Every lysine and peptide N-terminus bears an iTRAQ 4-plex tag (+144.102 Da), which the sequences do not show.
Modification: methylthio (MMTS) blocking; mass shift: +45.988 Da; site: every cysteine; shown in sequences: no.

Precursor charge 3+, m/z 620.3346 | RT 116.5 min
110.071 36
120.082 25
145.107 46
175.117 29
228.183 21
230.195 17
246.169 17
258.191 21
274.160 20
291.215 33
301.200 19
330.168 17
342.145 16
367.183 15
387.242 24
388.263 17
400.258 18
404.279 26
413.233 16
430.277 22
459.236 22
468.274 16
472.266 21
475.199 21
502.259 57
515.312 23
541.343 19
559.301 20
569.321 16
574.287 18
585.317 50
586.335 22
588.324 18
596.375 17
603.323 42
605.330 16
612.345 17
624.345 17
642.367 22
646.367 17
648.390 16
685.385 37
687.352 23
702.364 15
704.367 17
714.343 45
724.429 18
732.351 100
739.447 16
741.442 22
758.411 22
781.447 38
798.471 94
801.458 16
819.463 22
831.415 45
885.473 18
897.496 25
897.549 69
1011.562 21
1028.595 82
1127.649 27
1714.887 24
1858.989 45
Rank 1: IEDTEVMVGFFKR (confidence 0.99)
Modifications: only the fixed ones; Chemical formula: C79[13C]6H135N19[15N]2O23S; Mass error: -4.4 ppm; Intensity explained: 46%; Cleavages seen: 9 of 12; Observed mass: 1857.982 Da; Order not fixed by the main ion series: T4-E5, F10-K12
Labelled peaks: imm(F) = 120.08; cleaved tag = 145.11; y1 = 175.12; a1 = 230.20; b1 = 258.19; b2 = 387.24; b3 = 502.26; b5-H2O = 714.34; y4-NH3 = 724.43; b5 = 732.35; y4 = 741.44; y5-NH3 = 781.45; y5 = 798.47; b6 = 831.42; y6 = 897.55; y7-NH3 = 1011.56; y7 = 1028.60; y8 = 1127.65; precursor = 1858.99

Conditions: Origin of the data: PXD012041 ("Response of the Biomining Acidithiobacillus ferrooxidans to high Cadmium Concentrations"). The sample analysed here came from Acidithiobacillus ferrooxidans ATCC 53993. Cells washed, sonicated; proteins precipitated, reduced (TCEP), alkylated (MMTS), trypsin-digested, iTRAQ 4-plex labelled (114 control, 115 adapted 100 mM CdSO4, 116 75 mM CdSO4 shock), pooled; nanoLC C18 250 min gradient, TripleTOF 5600 IDA. Experimental condition: strain: ATCC 53993; material: cells; itraq mix: control (114), adapted to 100 mM CdSO4 (115), 60 min shock in 75 mM CdSO4 (116). enzyme=trypsin. Data acquired on TripleTOF 5600.